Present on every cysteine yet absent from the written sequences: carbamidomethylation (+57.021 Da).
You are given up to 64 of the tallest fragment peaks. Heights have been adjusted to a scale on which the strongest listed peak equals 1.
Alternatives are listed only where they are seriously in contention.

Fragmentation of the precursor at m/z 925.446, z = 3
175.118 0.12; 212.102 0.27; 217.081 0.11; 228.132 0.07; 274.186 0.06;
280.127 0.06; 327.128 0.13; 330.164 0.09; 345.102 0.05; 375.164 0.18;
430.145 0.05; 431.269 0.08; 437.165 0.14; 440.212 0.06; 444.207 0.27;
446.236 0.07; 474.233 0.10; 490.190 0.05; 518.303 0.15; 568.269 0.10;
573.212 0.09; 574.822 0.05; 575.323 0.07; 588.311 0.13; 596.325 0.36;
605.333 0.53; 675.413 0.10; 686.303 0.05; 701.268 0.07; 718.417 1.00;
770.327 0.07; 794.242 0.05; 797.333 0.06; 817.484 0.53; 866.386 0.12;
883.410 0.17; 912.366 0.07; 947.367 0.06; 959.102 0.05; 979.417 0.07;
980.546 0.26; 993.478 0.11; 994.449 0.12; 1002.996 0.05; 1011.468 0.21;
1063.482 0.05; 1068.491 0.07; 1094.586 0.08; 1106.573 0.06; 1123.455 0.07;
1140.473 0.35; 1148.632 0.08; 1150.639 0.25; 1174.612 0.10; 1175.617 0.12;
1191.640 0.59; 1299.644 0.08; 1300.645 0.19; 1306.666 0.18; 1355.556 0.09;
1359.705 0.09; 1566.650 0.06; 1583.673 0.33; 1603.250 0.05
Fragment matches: 175.12 = y1 | 212.10 = internal NP | 217.08 = b2 | 228.13 = internal LN | 274.19 = y2 | 327.13 = internal NPD | 330.16 = b3 | 345.10 = internal GGDD | 375.16 = internal PNY | 431.27 = y3 | 440.21 = internal DLNP | 444.21 = b4 | 474.23 = internal PNYV | 490.19 = internal DPNY | 518.30 = y4 | 568.27 = internal PDNLQ | 588.31 = y5-17 | 596.33 = y10^2 | 605.33 = y5 | 718.42 = y6 | 770.33 = b7 | 817.48 = y7 | 866.39 = b8-17 | 883.41 = b8 | 980.55 = y8 | 994.45 = b9-17 | 1003.00 = y18^2 | 1011.47 = b9 | 1068.49 = b10 | 1094.59 = y9 | 1174.61 = y10-17 | 1175.62 = y10-17 13C | 1191.64 = y10 | 1306.67 = y11 | 1355.56 = b13 | 1566.65 = b15-17 | 1583.67 = b15
ID: TDLNPDNLQGGDDLDPNYVLSSR[+0.9840]VR, probability 90%
Mods: citrullination on R23
Formula: C116H184N34O45
Theoretical neutral mass: 2773.3155 Da
Bond coverage: 19 of 24
From protein: Creatine kinase B-type (CKB, P12277)
Species: Homo sapiens
Residues whose order the peaks leave open: T1-D2, P5-N7, G11-D13

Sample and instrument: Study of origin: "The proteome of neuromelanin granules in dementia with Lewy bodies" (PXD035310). The origin of the sample is Homo sapiens. For digestion, trypsin was used. Acquired on Orbitrap Fusion Lumos with HCD.